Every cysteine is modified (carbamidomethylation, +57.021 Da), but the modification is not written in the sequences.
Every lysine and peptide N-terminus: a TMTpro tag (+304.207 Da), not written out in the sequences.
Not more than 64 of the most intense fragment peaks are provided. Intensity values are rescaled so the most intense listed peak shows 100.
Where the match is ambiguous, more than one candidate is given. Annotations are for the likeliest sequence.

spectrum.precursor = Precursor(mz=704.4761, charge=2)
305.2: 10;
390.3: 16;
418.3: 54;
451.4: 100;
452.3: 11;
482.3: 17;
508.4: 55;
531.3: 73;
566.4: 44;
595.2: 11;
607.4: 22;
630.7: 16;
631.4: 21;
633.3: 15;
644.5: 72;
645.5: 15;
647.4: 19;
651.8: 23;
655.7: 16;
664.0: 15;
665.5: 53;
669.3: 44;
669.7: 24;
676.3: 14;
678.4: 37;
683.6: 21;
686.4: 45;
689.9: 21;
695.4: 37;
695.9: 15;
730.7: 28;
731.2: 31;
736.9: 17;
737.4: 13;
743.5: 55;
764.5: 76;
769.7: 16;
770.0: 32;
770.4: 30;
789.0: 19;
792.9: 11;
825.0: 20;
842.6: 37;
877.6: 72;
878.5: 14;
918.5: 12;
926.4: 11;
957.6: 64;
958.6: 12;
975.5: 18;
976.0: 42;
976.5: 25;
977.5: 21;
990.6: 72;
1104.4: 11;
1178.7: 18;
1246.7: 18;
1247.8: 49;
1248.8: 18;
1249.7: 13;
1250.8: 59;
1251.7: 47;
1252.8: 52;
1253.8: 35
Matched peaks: 451.4 -> y_1, 566.4 -> y_2, 665.5 -> y_3, 764.5 -> y_4, 877.6 -> y_5, 990.6 -> y_6, 418.3 -> b_1, 531.3 -> b_2, 644.5 -> b_3, 743.5 -> b_4, 842.6 -> b_5, 957.6 -> b_6, 647.4 -> y_3-H2O, 390.3 -> a_1, 695.4 -> prec-H2O++, 452.3 -> y_1 iso1, 645.5 -> b_3 iso1, 878.5 -> y_5 iso1, 958.6 -> b_6 iso1
Likeliest peptide: LIIVVDK, probability 99%
Formula: C54[13C]14H120N10[15N]4O16
Mass error: +1.3 ppm
Bonds covered: 6 of 6
Organism: Streptomyces formicae
Neutral mass: 1406.938 Da
Residues whose order the peaks leave open: none

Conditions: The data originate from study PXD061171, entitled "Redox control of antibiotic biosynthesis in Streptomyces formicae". The sample was taken from Streptomyces formicae. The protease here was trypsin. Acquired on Orbitrap Eclipse with CID. MS2 resolution: low (0.5 m/z tolerance).